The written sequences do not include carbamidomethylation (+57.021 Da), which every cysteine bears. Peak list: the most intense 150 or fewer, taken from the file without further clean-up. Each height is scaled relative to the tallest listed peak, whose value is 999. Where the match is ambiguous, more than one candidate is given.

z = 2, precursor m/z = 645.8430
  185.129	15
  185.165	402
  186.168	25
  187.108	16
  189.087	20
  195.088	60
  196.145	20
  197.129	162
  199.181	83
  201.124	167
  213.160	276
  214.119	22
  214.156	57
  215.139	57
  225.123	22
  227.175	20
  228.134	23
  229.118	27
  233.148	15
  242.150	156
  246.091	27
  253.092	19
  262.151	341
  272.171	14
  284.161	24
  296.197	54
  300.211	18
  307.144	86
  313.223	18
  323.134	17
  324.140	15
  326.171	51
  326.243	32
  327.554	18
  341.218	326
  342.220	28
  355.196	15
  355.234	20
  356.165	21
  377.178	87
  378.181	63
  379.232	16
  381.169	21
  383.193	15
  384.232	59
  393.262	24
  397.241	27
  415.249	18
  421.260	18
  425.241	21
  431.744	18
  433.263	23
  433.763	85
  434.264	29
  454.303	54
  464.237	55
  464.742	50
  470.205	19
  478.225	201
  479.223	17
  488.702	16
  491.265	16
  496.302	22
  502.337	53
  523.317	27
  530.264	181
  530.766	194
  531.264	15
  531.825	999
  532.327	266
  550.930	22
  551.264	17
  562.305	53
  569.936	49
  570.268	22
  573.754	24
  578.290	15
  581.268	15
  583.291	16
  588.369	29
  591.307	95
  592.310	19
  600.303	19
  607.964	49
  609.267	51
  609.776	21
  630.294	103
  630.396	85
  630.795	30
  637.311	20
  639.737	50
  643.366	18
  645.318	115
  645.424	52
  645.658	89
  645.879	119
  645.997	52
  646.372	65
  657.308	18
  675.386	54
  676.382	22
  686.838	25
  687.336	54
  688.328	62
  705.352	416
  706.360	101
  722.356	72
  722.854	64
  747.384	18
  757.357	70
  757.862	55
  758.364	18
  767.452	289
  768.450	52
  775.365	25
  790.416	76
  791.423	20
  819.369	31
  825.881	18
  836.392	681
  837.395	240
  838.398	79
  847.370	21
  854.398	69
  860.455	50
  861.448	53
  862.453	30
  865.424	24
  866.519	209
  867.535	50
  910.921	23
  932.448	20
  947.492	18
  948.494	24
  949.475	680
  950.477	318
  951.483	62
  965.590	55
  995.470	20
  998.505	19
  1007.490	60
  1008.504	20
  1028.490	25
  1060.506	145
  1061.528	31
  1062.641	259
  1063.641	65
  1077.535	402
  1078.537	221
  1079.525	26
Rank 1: VLQLMNLTDSR as its M+1 isotope (0.90)
Mods: none | Theoretical neutral mass: 1288.6809 Da | Share of listed intensity explained: 51% | From protein: Exportin-7 (XPO7, Q9UIA9) | Protein positions: 527-537 | Organism: Homo sapiens | Neutral mass: 1289.671 Da (M+1 peak) | Residues whose order the peaks leave open: V1-L2, S10-R11
Peak identities: 262.151 (y2); 377.178 (y3); 478.225 (y4); 591.307 (y5); 705.352 (y6); 836.392 (y7); 949.475 (y8); 1077.535 (y9); 213.160 (b2); 341.218 (b3); 454.303 (b4); 687.336 (y6-H2O); 688.328 (y6-NH3); 819.369 (y7-NH3); 932.448 (y8-NH3); 1060.506 (y9-NH3); 530.264 (y9-H2O++); 185.165 (a2); 313.223 (a3); 197.129 (int(LT-H2O)); 214.156 (int(LQ-CO)); 215.139 (int(LT)); 228.134 (int(NL)); 242.150 (int(LQ)); 246.091 (int(MN)); 355.234 (int(LQL)); 186.168 (a2 isotope); 342.220 (b3 isotope); 530.766 (y9-H2O++ isotope); 531.264 (y9-H2O++ 2nd isotope); 592.310 (y5 isotope); 706.360 (y6 isotope); 837.395 (y7 isotope); 838.398 (y7 2nd isotope); 950.477 (y8 isotope); 951.483 (y8 2nd isotope); 1078.537 (y9 isotope)

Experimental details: The analysed material came from Homo sapiens. Recorded for this sample: material: cell lysate tryptic digest; method: 1D RP UHPLC-MS/MS, 480 min gradient. Proteins were digested with trypsin. Dissociation method: HCD.